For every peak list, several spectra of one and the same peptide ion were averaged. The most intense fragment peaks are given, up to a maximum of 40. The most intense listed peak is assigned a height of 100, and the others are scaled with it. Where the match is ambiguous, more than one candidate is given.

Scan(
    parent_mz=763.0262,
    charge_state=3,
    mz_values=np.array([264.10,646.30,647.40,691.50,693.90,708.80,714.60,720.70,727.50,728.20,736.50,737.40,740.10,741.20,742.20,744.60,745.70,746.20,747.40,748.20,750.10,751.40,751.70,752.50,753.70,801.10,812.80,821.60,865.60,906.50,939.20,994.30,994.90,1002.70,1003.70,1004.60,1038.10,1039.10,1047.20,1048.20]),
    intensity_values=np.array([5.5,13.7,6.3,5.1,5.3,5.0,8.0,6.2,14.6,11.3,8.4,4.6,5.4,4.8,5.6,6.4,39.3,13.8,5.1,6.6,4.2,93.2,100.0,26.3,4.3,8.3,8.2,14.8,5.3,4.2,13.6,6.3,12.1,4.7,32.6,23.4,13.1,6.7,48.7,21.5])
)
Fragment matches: y5 (646.30), y7 (906.50), y14++ (801.10), y15++ (865.60), y16++ (939.20), y17++ (1003.70), y18++ (1047.20), b13++ (691.50), b15++ (821.60), b18++ (1002.70), y18-H2O++ (1038.10), b3-H2O (264.10), y12-H2O++ or y12-NH3++ (728.20), b15-H2O++ or b15-NH3++ (812.80), y17-H2O++ or y17-NH3++ (994.90), y5 13C (647.40)
Likeliest peptide: GHSEFEAGNVHTDFIPQHHK (prob. 90%)
PTMs: none
Chemical formula: C101H143N31O31
Source protein: Methylcrotonoyl-CoA carboxylase subunit alpha, mitochondrial (Mccc1, Q5I0C3)

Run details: Biological source: Rattus norvegicus. Precursors were fragmented using CID. MS2 resolution: low (0.5 m/z tolerance).